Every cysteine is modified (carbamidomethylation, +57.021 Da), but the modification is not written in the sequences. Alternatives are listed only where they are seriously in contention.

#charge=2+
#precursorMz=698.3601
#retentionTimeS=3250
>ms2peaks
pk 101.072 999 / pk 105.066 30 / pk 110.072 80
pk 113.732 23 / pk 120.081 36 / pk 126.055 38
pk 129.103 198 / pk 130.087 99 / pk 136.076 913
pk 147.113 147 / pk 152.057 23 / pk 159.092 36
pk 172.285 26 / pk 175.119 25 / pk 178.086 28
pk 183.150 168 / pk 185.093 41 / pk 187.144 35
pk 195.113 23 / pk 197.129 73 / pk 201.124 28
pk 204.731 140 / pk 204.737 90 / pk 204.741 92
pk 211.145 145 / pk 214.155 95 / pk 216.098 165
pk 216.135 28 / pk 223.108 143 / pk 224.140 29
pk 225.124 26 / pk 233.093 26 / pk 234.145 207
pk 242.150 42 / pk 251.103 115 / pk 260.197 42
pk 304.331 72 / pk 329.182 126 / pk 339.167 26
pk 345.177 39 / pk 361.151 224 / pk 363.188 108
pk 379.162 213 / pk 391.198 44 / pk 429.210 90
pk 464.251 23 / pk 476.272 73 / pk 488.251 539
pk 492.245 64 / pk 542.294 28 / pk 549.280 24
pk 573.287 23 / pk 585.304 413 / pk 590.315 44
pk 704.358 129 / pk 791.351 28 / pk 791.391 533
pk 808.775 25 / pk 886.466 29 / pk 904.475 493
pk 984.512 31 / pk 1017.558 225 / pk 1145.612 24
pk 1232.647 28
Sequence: YSQLLSNNLESK
Estimated probability: 0.99
PTMs: none
Formula: C60H98N16O22
Monoisotopic mass: 1394.7042 Da
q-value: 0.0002
Observed mass: 1394.706 Da
Residues the ladder does not order: none
Fragment ions: 101.07 = imm. Q | 129.10 = y1-H2O | 130.09 = y1-NH3 | 136.08 = imm. Y | 147.11 = y1 | 201.12 = int LS | 214.16 = int QL-CO | 216.10 = int SQ | 216.14 = y2-H2O | 223.11 = a2 | 233.09 = b2-H2O | 234.15 = y2 | 242.15 = int QL | 251.10 = b2 | 329.18 = int SQL | 345.18 = y3-H2O | 361.15 = b3-H2O | 363.19 = y3 | 379.16 = b3 | 429.21 = int LSNN | 464.25 = a4 | 476.27 = y4 | 492.25 = b4 | 573.29 = y5-NH3 | 590.32 = y5 | 704.36 = y6 | 791.39 = y7 | 886.47 = y8-H2O | 904.48 = y8 | 1017.56 = y9 | 1145.61 = y10 | 1232.65 = y11

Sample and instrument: Digestion of the proteins employed trypsin. The measurements were made on Q Exactive.